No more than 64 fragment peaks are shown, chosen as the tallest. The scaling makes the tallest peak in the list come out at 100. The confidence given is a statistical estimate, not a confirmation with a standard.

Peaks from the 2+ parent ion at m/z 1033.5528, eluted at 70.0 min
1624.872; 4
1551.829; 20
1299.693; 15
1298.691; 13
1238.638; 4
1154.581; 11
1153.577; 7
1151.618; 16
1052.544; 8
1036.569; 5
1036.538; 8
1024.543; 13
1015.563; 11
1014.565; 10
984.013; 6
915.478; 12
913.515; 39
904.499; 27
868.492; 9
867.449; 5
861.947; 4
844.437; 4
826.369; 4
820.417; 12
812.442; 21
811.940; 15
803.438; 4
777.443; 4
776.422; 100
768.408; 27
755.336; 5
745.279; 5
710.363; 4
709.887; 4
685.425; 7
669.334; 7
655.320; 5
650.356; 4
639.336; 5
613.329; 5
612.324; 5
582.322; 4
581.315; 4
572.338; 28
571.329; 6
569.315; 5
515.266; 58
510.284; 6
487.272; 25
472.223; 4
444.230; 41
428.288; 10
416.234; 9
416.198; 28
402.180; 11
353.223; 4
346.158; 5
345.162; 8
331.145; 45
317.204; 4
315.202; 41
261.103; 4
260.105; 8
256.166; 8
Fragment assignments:
776.422: y15^2+
515.266: b5
331.145: b3
315.202: y3
444.230: b4
913.515: y9
416.198: int. C(+57.02)AIA
572.338: y6
768.408: b8
487.272: a5
812.442: y16^2+ isotope
1551.829: y15
1151.618: y11
1299.693: y12 isotope
811.940: y16^2+
1298.691: y12
1024.543: prec-H2O^2+
915.478: b9
1015.563: y10 isotope
428.288: y4
1014.565: y10
416.234: a4
868.492: y17^2+
260.105: b2
256.166: int. AIA
345.162: int. C(+57.02)AI
1052.544: b10
669.334: b7
1153.577: b11
685.425: y7
984.013: y19^2+
867.449: b17-H2O^2+
612.324: b6
803.438: y16-NH3^2+
Potential peptides:
1. VC(+57.02)AIAPGVFHTPMLGSLPAK 99%
Modifications: carbamidomethylation on C2
Molecular formula: C94H152N24O24S2
Monoisotopic mass: 2065.0853 Da
Bonds covered: 15 of 19
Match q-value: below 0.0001

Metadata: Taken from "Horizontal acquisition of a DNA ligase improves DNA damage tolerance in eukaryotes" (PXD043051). Source organism: Adineta vaga. Conditions of this sample: material: whole animal soluble protein extract. Cleavage enzyme: trypsin. The instrument was timsTOF Pro.